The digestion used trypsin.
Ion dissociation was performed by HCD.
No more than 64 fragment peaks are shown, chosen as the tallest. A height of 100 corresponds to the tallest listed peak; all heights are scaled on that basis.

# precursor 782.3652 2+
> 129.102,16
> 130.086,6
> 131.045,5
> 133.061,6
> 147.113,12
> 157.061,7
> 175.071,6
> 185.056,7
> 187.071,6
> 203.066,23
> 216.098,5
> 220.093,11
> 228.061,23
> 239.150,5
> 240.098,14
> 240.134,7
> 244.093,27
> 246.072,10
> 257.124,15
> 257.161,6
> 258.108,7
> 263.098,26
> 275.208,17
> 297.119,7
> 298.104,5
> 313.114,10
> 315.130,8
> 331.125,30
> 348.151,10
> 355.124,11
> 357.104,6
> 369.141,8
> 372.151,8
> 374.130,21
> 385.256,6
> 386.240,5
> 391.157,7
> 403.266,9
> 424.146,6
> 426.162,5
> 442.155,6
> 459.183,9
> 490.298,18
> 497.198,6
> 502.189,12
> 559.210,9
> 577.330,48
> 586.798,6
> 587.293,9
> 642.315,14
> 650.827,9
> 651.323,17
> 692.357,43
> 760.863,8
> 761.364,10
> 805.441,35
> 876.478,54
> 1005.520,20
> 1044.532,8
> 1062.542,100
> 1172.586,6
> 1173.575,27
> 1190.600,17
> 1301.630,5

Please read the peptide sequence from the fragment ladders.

The precursor at m/z 782.3652 with charge 2+ has a neutral mass of 1562.716 Da.

y ladder as read from the C-terminus, with water plus a proton (19.018) as the base:
y1 147.113: +128.095 = K
y2 275.208: +128.095 = K
y3 403.266: +128.058 = Q
y4 490.298: +87.032 = S
y5 577.330: +87.032 = S
y6 692.357: +115.027 = D
y7 805.441: +113.084 = L/I
y8 876.478: +71.037 = A
y9 1005.520: +129.042 = E
y10 1062.542: +57.022 = G
y11 1190.600: +128.058 = Q
Whole peptide (MH+) minus the last y ion: 373.12 = a stretch that the mass alone does not identify

The b series is read from the N-terminus and starts from a proton (1.007):
b1 131.045: +130.038 = S with the terminal +43.01
b2 246.072: +115.027 = D
b3 374.130: +128.058 = Q
b4 502.189: +128.059 = Q
b5 559.210: +57.021 = G

(+43.01)-SDQQGEALDSSQKK matches; calculated mass 1562.717 Da. Note that the steps do not separate L from I.

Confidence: 0.99
Assigned peaks: 129.102 -> y1-H2O+; 130.086 -> y1-NH3+; 131.045 -> b1+; 147.113 -> y1+; 157.061 -> internal SS-H2O; 175.071 -> internal SS; 185.056 -> internal DS-H2O; 187.071 -> internal GE; 203.066 -> internal DS; 216.098 -> internal SQ; 228.061 -> b2-H2O+; 240.098 -> internal GEA-H2O; 244.093 -> internal DQ; 246.072 -> b2+; 257.124 -> internal QQ; 257.161 -> internal QK; 258.108 -> internal GEA; 275.208 -> y2+; 297.119 -> internal QGE-H2O; 315.130 -> internal QGE; 357.104 -> b3-NH3+; 372.151 -> internal DQQ; 374.130 -> b3+; 385.256 -> y3-H2O+; 386.240 -> y3-NH3+; 403.266 -> y3+; 490.298 -> y4+; 502.189 -> b4+; 559.210 -> b5+; 577.330 -> y5+; 586.798 -> y11-H2O++; 587.293 -> y11-NH3++; 650.827 -> y12-H2O++; 651.323 -> y12-NH3++; 692.357 -> y6+; 805.441 -> y7+; 876.478 -> y8+; 1005.520 -> y9+; 1044.532 -> y10-H2O+; 1062.542 -> y10+; 1172.586 -> y11-H2O+; 1173.575 -> y11-NH3+; 1190.600 -> y11+; 1301.630 -> y12-NH3+